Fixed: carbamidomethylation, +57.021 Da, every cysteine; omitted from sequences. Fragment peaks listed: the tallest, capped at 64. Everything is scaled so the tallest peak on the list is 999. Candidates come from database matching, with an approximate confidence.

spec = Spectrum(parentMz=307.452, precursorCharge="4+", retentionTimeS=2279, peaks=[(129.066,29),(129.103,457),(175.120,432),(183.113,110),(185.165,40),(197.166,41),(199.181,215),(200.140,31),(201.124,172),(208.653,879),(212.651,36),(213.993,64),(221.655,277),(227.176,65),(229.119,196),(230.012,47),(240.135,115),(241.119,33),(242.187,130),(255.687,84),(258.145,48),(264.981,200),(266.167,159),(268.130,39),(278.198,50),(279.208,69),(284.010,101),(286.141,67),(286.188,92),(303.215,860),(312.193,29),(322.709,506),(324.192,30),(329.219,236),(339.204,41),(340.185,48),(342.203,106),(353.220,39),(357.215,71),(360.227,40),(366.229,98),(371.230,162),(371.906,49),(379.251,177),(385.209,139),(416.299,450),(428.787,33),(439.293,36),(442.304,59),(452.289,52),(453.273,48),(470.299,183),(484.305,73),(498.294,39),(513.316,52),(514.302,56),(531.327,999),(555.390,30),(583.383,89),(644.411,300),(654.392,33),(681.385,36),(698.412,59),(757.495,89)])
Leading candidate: LKEVLLDIKR
How sure: 99%
Modified residues: none
Chemical formula: C56H103N15O15
Backbone bonds with an ion: 9 of 9
Protein's organism: Homo sapiens
Measured neutral mass: 1225.779 Da
Matched peaks:
  175.120 y1
  199.181 internal LL-CO
  200.140 y3-NH3^2+
  201.124 internal EV-CO
  208.653 y3^2+
  227.176 internal LL
  229.119 internal EV
  240.135 internal KE-H2O
  242.187 b2
  258.145 internal KE
  266.167 y4^2+
  303.215 y2
  322.709 y5^2+
  324.192 internal EVL-H2O
  339.204 internal KEV-H2O
  342.203 internal EVL
  353.220 b3-H2O
  357.215 internal KEV
  371.230 b3
  371.906 y9^3+
  379.251 y6^2+
  416.299 y3
  428.787 y7^2+
  442.304 a4
  452.289 b4-H2O
  453.273 b4-NH3
  470.299 b4
  484.305 y8-H2O^2+
  513.316 y4-H2O
  514.302 y4-NH3
  531.327 y4
  555.390 a5
  583.383 b5
  644.411 y5
  757.495 y6

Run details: Material from Homo sapiens was analysed. Fragmentation technique: HCD.